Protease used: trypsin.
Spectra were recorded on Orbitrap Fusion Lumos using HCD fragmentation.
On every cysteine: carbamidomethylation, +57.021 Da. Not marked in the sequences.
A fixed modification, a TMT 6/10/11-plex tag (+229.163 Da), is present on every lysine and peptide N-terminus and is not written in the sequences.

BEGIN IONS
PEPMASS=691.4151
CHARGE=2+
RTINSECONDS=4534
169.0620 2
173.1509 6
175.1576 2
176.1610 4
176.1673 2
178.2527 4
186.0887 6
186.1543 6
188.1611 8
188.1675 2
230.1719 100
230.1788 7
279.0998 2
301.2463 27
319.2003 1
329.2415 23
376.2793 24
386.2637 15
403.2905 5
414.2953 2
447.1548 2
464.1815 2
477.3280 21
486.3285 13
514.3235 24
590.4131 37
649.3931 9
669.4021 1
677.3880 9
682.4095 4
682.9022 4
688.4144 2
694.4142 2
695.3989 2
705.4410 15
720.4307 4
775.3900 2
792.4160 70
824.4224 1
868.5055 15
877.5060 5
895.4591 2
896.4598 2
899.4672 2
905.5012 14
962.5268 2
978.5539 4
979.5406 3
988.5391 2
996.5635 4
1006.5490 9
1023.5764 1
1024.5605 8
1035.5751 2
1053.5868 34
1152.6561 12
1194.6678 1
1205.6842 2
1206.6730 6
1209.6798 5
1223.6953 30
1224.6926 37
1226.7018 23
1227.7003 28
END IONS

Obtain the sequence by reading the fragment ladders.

The neutral mass calculated from the precursor m/z 691.4151 and charge 2+ is 1380.816 Da.

y-ion series, C-terminus onward, starting at 19.018 (water plus a proton):
y1 376.2793: +357.2615 = K(+229.16)
y2 477.3280: +101.0487 = T
y3 590.4131: +113.0851 = L/I
y4 705.4410: +115.0279 = D
y5 868.5055: +163.0645 = Y
y6 996.5635: +128.0580 = Q
y7 1053.5868: +57.0233 = G
MH+ exceeds the last y ion by 328.24, corresponding to V with the terminal +229.16

b ions read from the N-terminal end; the starting point is a proton (1.007):
b1 329.2415: +328.2342 = V with the terminal +229.16
b2 386.2637: +57.0222 = G
b3 514.3235: +128.0598 = Q
b4 677.3880: +163.0645 = Y
b5 792.4160: +115.0280 = D
b6 905.5012: +113.0852 = L/I
b7 1006.5490: +101.0478 = T
MH+ - H2O - last b ion: 357.26 = K(+229.16)

Match: VGQYDLTK, calculated mass 1380.802 Da. The steps do not tell L from I, so the letters chosen there are not shown by the ladders.

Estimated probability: 0.99
Marked peaks: 376.2793 y1, 477.3280 y2, 590.4131 y3, 705.4410 y4, 868.5055 y5, 996.5635 y6, 1053.5868 y7, 329.2415 b1, 386.2637 b2, 514.3235 b3, 677.3880 b4, 792.4160 b5, 905.5012 b6, 1006.5490 b7, 688.4144 y4-17, 978.5539 y6-18, 979.5406 y6-17, 1035.5751 y7-18, 775.3900 b5-17, 988.5391 b7-18, 301.2463 a1, 486.3285 a3, 649.3931 a4, 877.5060 a6, 682.4095 p-18(2+), 682.9022 p-17(2+), 186.0887 GQ internal, 279.0998 YD internal, 464.1815 GQYD internal, 230.1719 intact tag